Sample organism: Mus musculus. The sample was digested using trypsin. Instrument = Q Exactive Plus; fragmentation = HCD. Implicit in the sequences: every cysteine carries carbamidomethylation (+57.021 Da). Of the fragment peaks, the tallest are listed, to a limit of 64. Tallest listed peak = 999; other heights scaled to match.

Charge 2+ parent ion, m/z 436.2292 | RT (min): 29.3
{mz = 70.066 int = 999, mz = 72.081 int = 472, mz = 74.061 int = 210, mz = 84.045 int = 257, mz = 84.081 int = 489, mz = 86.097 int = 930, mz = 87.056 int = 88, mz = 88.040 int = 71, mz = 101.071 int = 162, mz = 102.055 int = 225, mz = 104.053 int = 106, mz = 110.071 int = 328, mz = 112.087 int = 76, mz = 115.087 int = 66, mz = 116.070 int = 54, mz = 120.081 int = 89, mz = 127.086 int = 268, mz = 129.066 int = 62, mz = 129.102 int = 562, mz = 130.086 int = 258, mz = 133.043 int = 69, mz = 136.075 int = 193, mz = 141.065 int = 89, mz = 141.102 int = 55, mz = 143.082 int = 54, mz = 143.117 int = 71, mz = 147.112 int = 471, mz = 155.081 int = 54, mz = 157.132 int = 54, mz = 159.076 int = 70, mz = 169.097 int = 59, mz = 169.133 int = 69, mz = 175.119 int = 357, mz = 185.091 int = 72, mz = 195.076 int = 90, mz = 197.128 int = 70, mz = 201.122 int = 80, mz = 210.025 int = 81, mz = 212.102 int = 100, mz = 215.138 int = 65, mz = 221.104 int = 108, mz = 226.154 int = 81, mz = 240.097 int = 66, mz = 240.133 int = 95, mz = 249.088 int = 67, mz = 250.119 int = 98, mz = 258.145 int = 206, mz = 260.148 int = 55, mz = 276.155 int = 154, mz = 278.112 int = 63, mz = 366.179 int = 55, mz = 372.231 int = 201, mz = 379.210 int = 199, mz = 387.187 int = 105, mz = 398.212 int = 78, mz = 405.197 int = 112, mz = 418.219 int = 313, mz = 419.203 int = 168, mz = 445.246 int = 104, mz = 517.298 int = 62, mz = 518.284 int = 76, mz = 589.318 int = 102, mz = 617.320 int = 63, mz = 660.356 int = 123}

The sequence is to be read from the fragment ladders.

The precursor at m/z 436.2292 with charge 2+ has a neutral mass of 870.444 Da.

Starting from water plus a proton (19.018), the y series reads from the C-terminus:
y1 147.112: +128.094 = K
y2 276.155: +129.043 = E
y3 405.197: +129.042 = E
y4 518.284: +113.087 = L/I
y5 589.318: +71.034 = A
y6 660.356: +71.038 = A
Step from the last y ion to MH+: 211.10 = maybe N + P; order not shown

These steps get as far as <gap 211.10>AALEEK, leaving the gaps open. L stands for leucine or isoleucine, which have the same mass.

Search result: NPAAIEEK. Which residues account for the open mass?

NP weighs 211.096, for the gap of 211.10.
Its calculated mass is 870.445 Da, and the precursor gives 870.444.

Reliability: 99%
Peak identities:
  70.066 Imm-P
  84.045 Imm-E-H2O
  84.081 Imm-K-NH3
  86.097 Imm-L/I
  87.056 a1
  102.055 Imm-E
  129.102 y1-H2O
  130.086 y1-NH3
  147.112 y1
  195.076 b2-NH3
  212.102 b2
  240.133 internal-PAA
  258.145 y2-H2O
  276.155 y2
  379.210 y7++
  387.187 y3-H2O
  405.197 y3
  518.284 y4
  589.318 y5
  660.356 y6